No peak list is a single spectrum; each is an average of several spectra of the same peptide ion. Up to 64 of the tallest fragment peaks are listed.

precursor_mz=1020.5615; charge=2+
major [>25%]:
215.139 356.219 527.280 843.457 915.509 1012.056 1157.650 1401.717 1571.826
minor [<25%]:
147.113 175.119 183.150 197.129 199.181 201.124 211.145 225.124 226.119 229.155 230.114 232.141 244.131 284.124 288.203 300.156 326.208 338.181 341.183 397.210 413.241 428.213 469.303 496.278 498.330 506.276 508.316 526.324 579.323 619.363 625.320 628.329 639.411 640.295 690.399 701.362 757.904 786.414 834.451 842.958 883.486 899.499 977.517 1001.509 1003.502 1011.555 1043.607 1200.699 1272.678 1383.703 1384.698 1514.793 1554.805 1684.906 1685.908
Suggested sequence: EILIGIEDNKPQAISMLR
Confidence: almost certain, 99%
PTMs: none | Formula: C89H154N24O28S | Bond coverage: 14 of 17 | Protein: Ion-translocating oxidoreductase complex subunit C (rsxC, P77611) | Taxon: Escherichia coli
Explained peaks: y1 at 175.119 | y2 at 288.203 | y4 at 506.276 | y5 at 619.363 | y6 at 690.399 | y8 at 915.509 | y9 at 1043.607 | y10 at 1157.650 | y10²⁺ at 579.323 | y11 at 1272.678 | y12 at 1401.717 | y12²⁺ at 701.362 | y13 at 1514.793 | y13²⁺ at 757.904 | y14 at 1571.826 | y14²⁺ at 786.414 | y15 at 1684.906 | y15²⁺ at 842.958 | y16²⁺ at 899.499 | b3 at 356.219 | b4 at 469.303 | b5 at 526.324 | b6 at 639.411 | b8 at 883.486 | y11-NH3²⁺ at 628.329 | y12-H2O at 1383.703 | y12-NH3 at 1384.698 | y14-NH3 at 1554.805 | y15-NH3²⁺ at 834.451 | b2-H2O at 225.124 | b5-H2O at 508.316 | a2 at 215.139 | a5 at 498.330 | precursor-H2O²⁺ at 1011.555 | precursor-NH3²⁺ at 1012.056 | int(IS) at 201.124 | int(PQ) at 226.119 | int(GIE) at 300.156 | int(IGIE) at 413.241 | y15²⁺ 13C at 843.457 | y15 13C at 1685.908

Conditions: The sample was sourced from Escherichia coli. Fragmentation technique: HCD.